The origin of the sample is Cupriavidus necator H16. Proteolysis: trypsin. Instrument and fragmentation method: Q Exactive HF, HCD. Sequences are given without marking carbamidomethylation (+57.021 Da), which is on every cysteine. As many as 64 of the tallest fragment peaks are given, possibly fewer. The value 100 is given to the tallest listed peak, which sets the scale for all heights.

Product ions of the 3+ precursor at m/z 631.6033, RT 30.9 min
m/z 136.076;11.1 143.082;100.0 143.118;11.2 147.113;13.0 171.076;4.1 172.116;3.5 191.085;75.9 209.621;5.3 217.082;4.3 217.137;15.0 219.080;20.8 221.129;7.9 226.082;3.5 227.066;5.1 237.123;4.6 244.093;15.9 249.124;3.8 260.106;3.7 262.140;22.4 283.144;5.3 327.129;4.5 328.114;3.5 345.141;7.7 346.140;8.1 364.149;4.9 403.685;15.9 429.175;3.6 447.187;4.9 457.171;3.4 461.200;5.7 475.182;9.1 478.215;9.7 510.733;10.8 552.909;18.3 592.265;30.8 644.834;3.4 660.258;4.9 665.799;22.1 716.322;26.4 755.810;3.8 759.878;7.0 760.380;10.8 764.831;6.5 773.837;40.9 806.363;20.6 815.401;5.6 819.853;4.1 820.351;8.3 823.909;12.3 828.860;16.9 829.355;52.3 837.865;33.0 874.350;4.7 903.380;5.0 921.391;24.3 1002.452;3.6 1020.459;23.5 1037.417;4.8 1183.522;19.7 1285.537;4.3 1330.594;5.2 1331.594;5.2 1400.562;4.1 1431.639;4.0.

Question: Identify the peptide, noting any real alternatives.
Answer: {"SMQDTFYVDGRDSEDK": "firm"}

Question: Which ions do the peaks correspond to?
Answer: 136.076 -> imm(Y), 147.113 -> y1, 191.085 -> a2, 217.082 -> DT internal, 219.080 -> b2, 221.129 -> TF-CO internal, 244.093 -> QD internal, 249.124 -> TF internal, 260.106 -> MQ internal, 262.140 -> y2, 327.129 -> QDT-H2O internal, 345.141 -> QDT internal, 346.140 -> DTF-H2O internal, 364.149 -> DTF internal, 403.685 -> y7(2+), 461.200 -> y8(2+), 478.215 -> y4, 510.733 -> y9(2+), 592.265 -> y10(2+), 665.799 -> y11(2+), 716.322 -> y12(2+), 764.831 -> y13-H2O(2+), 773.837 -> y13(2+), 806.363 -> y7, 828.860 -> y14-H2O(2+), 829.355 -> y14-NH3(2+), 837.865 -> y14(2+), 903.380 -> y15(2+), 921.391 -> y8, 1002.452 -> y9-H2O, 1020.459 -> y9, 1183.522 -> y10, 1330.594 -> y11, 1331.594 -> y11+i, 1431.639 -> y12

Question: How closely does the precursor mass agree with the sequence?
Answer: That is an error of -0.7 ppm, since the calculated m/z is 631.6038.

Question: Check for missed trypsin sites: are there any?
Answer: 1 (after R11).